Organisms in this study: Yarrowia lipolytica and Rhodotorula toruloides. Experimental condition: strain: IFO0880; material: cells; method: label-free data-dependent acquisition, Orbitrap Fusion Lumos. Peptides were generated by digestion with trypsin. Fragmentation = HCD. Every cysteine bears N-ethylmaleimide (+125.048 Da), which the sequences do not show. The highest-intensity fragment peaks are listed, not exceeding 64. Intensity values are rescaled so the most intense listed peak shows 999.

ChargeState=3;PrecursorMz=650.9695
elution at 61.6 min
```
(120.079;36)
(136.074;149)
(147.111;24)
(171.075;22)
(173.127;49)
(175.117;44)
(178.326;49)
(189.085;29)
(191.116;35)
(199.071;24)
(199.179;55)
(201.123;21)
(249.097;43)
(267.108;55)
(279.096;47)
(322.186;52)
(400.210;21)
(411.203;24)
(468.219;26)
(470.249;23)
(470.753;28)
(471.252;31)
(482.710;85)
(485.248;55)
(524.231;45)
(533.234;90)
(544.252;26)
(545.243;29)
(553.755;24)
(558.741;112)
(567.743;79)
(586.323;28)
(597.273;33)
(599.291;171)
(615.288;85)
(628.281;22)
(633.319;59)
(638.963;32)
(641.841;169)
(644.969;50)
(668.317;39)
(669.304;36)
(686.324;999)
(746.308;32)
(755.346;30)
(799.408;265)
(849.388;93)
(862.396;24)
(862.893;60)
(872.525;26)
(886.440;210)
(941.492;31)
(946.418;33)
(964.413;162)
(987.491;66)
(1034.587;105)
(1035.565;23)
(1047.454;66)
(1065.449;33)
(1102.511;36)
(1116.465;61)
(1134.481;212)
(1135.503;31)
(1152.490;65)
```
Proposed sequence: AFSHTAAYDTSISNYFR (near certain)
Modifications: none; Matched intensity: 73%; Cleavages seen: 11 of 16; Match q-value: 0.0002
Annotated peaks: {"Imm-F": 120.079, "Imm-Y": 136.074, "int TS-H2O": 171.075, "int SI-CO": 173.127, "y1": 175.117, "int TS": 189.085, "a2": 191.116, "int SI": 201.123, "int YD": 279.096, "y2": 322.186, "y6++": 400.210, "y3-NH3": 468.219, "b9++": 482.710, "y3": 485.248, "b10-H2O++": 524.231, "b10++": 533.234, "b5": 544.252, "b11-H2O++": 567.743, "b6-H2O": 597.273, "y4": 599.291, "b6": 615.288, "precursor-H2O+++": 644.969, "b7-H2O": 668.317, "y5-NH3": 669.304, "b7": 686.324, "y6": 799.408, "b8": 849.388, "y7": 886.440, "b9": 964.413, "y8": 987.491, "b10-H2O": 1047.454, "b10": 1065.449, "y9": 1102.511, "b11-H2O": 1134.481, "b11": 1152.490}